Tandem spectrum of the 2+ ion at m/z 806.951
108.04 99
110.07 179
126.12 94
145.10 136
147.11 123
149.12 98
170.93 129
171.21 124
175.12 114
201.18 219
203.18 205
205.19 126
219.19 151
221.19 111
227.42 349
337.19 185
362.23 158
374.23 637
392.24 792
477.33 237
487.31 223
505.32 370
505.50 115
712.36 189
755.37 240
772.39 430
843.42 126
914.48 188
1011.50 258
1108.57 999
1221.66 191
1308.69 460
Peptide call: (itraq8)-SLPPAAPPTTSNR 99%
Monoisotopic mass: 1611.8887 Da; Matched intensity: 54%; Bonds covered: 7 of 12; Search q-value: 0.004; Measured neutral mass: 1611.887 Da
Matched peaks:
* 175.12 = y1
* 772.39 = y7
* 843.42 = y8
* 914.48 = y9
* 1011.50 = y10
* 1108.57 = y11
* 1221.66 = y12
* 392.24 = b1
* 505.32 = b2
* 755.37 = y7-NH3
* 487.31 = b2-H2O
* 477.33 = a2
* 337.19 = int. PPAA

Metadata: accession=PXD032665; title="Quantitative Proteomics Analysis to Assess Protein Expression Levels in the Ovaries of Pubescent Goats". organism=Capra hircus. The sample: strain: Anhui white goat; material: ovary; itraq mix: prepubertal and pubertal ovaries. Digestion: trypsin. Mass spectrometer used: Q Exactive HF.